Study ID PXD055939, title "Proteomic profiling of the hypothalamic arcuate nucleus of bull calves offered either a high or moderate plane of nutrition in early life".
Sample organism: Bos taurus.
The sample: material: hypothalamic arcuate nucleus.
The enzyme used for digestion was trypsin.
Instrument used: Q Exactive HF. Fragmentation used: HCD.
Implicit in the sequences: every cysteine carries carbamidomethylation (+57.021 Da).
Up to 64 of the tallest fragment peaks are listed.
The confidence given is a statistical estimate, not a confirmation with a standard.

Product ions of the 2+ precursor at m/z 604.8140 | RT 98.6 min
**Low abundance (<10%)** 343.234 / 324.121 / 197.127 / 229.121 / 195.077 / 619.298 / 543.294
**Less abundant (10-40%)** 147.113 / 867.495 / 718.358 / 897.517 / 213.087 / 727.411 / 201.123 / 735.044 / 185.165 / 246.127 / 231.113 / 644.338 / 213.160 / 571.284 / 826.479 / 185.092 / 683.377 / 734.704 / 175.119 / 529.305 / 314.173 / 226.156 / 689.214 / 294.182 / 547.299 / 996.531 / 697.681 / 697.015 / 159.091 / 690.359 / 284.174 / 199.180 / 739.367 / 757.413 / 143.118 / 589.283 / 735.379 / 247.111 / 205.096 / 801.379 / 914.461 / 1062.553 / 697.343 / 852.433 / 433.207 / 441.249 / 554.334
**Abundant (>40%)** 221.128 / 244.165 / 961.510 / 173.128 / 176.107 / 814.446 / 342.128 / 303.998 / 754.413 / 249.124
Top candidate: DPEIAELFFK (confidence 0.99)
PTMs: none
Molecular formula: C58H85N11O17
Calculated mass: 1207.6125 Da
Mass error: +0.8 ppm
Intensity explained: 22%
Cleavages seen: 9 of 9
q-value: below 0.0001
Source protein: non-specific serine/threonine protein kinase (TAOK1, E1BJ19)
Protein positions: 12-21
Organism: Bos taurus
Observed mass: 1207.613 Da
Ion assignments:
- b3, 342.128
- y6, 754.413
- y1, 147.113
- y7, 867.495
- b2, 213.087
- a2, 185.092
- y5, 683.377
- internal EIA, 314.173
- y2, 294.182
- y9(2+), 547.299
- y8, 996.531
- y3, 441.249
- y4, 554.334
- b3-H2O, 324.121
- b2-H2O, 195.077